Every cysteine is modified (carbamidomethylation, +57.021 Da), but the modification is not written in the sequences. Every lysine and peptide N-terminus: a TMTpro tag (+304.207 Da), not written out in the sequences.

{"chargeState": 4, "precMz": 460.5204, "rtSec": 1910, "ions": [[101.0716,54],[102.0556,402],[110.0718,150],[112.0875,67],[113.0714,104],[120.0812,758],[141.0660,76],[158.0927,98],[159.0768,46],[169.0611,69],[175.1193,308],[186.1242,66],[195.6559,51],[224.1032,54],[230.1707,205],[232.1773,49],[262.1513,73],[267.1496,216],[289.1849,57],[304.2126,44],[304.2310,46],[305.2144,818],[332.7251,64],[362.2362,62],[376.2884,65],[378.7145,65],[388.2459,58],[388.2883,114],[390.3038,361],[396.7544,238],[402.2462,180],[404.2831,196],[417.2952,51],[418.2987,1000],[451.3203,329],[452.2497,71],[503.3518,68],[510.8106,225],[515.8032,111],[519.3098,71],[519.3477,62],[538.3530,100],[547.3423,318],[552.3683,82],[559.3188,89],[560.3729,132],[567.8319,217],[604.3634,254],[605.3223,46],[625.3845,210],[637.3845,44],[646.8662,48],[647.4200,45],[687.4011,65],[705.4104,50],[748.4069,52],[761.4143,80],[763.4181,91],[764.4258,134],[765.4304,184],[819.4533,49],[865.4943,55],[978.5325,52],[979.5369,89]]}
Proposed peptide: LEGTNVEQGKR [99%]
Modifications: only the fixed ones | Elemental formula: C66[13C]14H137N19[15N]4O25 | Calculated mass: 1838.0507 Da | Backbone bonds with an ion: 9 of 10 | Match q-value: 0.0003 | Neutral mass: 1838.052 Da | Order not shown by the fragments: V6-E7
Fragment matches:
| m/z | ion |
|---|---|
| 175.12 | y1 |
| 304.21 | y2^2 |
| 332.73 | y3^2 |
| 396.75 | y4^2 |
| 510.81 | y6^2 |
| 567.83 | y7^2 |
| 646.87 | y9^2 |
| 418.30 | b1 |
| 547.34 | b2 |
| 604.36 | b3 |
| 705.41 | b4 |
| 819.45 | b5 |
| 158.09 | y1-NH3 |
| 647.42 | y3-NH3 |
| 559.32 | y7-NH3^2 |
| 687.40 | b4-H2O |
| 390.30 | a1 |
| 519.35 | a2 |
| 101.07 | immonium Q |
| 102.06 | immonium E |
| 112.09 | immonium R-NH3 |
| 305.21 | whole tag |

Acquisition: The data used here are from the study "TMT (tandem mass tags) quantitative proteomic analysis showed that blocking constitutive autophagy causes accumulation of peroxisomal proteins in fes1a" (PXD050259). The sample was prepared from Arabidopsis thaliana. Conditions of this sample: material: seedlings; medium: MS solid medium. Digested with trypsin. Spectra from Q Exactive HF, fragmentation method HCD.